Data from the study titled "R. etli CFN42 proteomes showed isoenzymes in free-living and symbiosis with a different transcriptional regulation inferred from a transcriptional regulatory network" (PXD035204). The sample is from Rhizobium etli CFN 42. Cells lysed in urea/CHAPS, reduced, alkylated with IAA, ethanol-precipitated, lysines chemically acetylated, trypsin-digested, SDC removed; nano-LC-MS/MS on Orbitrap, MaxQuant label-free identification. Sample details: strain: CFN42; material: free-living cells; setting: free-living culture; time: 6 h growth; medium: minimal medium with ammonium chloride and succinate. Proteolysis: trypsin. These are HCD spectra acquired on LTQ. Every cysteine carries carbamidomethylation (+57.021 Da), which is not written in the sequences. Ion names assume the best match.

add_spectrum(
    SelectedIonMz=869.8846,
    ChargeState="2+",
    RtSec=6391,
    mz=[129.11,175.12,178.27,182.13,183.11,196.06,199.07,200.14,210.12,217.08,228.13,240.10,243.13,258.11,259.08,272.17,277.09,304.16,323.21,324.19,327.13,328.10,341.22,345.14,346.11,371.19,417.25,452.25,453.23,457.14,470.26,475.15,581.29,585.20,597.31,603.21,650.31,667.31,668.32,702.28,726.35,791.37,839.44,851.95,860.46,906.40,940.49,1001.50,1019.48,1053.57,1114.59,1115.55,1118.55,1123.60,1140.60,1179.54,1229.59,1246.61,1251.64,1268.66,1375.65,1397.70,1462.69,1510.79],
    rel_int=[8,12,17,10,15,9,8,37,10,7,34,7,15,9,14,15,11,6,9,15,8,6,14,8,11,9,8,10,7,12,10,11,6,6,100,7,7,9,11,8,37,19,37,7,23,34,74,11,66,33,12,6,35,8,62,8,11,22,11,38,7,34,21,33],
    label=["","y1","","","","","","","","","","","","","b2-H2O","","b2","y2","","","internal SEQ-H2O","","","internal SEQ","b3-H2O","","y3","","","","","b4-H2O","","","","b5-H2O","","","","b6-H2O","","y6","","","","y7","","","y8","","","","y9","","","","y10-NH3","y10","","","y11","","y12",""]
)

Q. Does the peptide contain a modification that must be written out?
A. Yes, this peptide has oxidation on M2.

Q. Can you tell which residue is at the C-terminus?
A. Arginine, R.

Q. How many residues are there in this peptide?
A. 14 residues in total.

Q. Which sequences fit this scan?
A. EM(ox)SEQVLDNMEIER (99%)
Apparently also in the isolation window: QVLEQSLTLEPNNPR (2+, m/z 869.46): b2 228.13, y2 272.17, b3 341.22, b4 470.26, y5 597.31, y6 726.35, y7 839.44, y8 940.49, y9 1053.57, y10 1140.60, y11 1268.66, y12 1397.70, y13 1510.79